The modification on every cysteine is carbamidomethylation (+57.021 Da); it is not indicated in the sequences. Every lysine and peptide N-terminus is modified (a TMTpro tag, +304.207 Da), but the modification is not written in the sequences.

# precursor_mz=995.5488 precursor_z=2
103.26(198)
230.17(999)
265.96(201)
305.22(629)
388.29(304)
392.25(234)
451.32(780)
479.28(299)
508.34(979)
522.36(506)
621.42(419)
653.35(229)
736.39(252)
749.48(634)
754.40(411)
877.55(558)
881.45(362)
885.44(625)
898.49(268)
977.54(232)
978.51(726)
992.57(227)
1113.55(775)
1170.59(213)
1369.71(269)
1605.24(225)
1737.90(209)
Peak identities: 451.32 (y1), 508.34 (y2), 621.42 (y3), 749.48 (y5), 877.55 (y7), 992.57 (y8), 392.25 (b1), 479.28 (b2), 653.35 (b4), 754.40 (b5), 885.44 (b6), 1113.55 (b8), 1170.59 (b9), 736.39 (b5-18), 305.22 (intact tag)
Top candidate: SSSSTMLDGAGALGK (confidence 99%)
Precursor error: +6.7 ppm
Matched intensity: 62%
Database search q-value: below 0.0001
Residues the ladder does not order: G11-A12

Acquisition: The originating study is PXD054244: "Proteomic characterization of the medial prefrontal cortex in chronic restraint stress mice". The sample was prepared from Mus musculus. Recorded for this sample: material: medial prefrontal cortex. Peptides were generated by digestion with trypsin. Instrument used: Orbitrap Fusion Lumos.